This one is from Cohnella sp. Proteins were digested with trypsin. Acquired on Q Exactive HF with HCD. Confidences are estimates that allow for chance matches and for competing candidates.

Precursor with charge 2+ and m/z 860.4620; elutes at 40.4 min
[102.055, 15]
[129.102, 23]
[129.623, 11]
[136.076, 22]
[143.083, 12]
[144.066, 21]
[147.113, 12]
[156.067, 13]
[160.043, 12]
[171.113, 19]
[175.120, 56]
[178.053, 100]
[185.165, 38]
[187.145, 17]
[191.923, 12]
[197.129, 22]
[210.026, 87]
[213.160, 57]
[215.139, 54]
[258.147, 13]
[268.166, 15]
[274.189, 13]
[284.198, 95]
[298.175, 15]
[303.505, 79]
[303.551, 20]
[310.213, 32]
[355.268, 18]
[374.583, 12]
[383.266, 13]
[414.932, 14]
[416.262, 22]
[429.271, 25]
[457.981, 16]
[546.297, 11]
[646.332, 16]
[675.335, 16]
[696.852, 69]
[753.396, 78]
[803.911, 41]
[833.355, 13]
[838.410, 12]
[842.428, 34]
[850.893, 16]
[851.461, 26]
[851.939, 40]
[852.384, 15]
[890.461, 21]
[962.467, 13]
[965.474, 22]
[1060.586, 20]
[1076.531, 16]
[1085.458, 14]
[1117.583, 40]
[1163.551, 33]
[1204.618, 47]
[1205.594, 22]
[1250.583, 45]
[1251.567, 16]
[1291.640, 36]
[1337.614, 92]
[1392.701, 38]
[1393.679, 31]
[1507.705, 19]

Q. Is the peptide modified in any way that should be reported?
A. No, nothing to report.

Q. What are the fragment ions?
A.
mz,ion
753.396,y_14++
696.852,y_13++
175.120,y_1
215.139,b_2
1204.618,y_11
803.911,y_15++
851.939,precursor-NH3++
1117.583,y_10
1392.701,y_13
1291.640,y_12
310.213,b_3-H2O
851.461,precursor-H2O++
429.271,b_4
197.129,b_2-H2O
890.461,y_7
187.145,a_2
675.335,y_5
646.332,y_12++
102.055,immonium E
258.147,int(GLS)
546.297,y_4

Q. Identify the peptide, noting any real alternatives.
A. ITITSSGGLSKEEIER
Conf.: 99%

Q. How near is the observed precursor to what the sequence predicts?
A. Theoretical m/z = 860.4598, thus error = +2.6 ppm.

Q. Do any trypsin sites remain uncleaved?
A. No cut occurred after K11, so the count is 1.

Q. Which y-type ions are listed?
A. y1, y4, y5, y7, y10, y11, y12, y13, y14 and y15.